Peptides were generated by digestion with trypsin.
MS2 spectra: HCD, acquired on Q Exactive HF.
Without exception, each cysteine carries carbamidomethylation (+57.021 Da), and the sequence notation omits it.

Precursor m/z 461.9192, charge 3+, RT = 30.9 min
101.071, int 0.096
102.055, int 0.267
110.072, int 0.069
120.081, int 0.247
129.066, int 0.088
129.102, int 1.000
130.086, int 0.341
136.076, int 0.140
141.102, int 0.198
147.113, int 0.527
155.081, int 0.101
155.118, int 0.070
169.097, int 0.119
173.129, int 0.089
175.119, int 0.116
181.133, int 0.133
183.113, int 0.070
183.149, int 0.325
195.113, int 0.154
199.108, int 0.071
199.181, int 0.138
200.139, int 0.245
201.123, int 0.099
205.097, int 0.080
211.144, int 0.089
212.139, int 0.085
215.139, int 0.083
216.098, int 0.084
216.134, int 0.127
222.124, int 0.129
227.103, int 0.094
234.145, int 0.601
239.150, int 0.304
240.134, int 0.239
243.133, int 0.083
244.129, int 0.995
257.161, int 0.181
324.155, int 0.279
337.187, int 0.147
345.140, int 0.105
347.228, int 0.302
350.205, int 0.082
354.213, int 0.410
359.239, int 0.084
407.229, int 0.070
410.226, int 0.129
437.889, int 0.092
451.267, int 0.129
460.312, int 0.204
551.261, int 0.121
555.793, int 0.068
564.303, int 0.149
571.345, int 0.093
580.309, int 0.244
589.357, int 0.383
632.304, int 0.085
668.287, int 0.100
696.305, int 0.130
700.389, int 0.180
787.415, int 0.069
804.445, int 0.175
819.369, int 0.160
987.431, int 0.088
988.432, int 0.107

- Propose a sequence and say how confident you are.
  KQPPESQELLSK
Estimated confidence: 99%
Not ruled out: none in contention

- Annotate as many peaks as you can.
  {"147.113": "y1", "234.145": "y2", "347.228": "y3", "460.312": "y4", "589.357": "y5", "804.445": "y7", "564.303": "y10++", "257.161": "b2", "354.213": "b3", "451.267": "b4", "580.309": "b5", "129.102": "y1-H2O", "130.086": "y1-NH3", "216.134": "y2-H2O", "571.345": "y5-H2O", "700.389": "y6-NH3", "350.205": "y6-H2O++", "787.415": "y7-NH3", "555.793": "y10-NH3++", "239.150": "b2-H2O", "240.134": "b2-NH3", "120.081": "b2-H2O++", "337.187": "b3-NH3", "169.097": "b3-NH3++", "173.129": "int. LS-CO", "183.113": "int. LS-H2O", "195.113": "int. PP", "199.108": "int. PE-CO", "201.123": "int. LS", "215.139": "int. EL-CO", "216.098": "int. SQ", "227.103": "int. PE", "243.133": "int. EL", "324.155": "int. PPE", "345.140": "int. ESQ", "668.287": "int. PPESQE", "101.071": "imm Q", "102.055": "imm E"}

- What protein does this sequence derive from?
  (thale cress) hypothetical protein (AT9943_LOCUS9372, A0A7G2EHY1, Arabidopsis thaliana), residues 138 to 149 (other genes whose proteins hold it: 5).

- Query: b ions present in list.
  b2, b3, b4 and b5.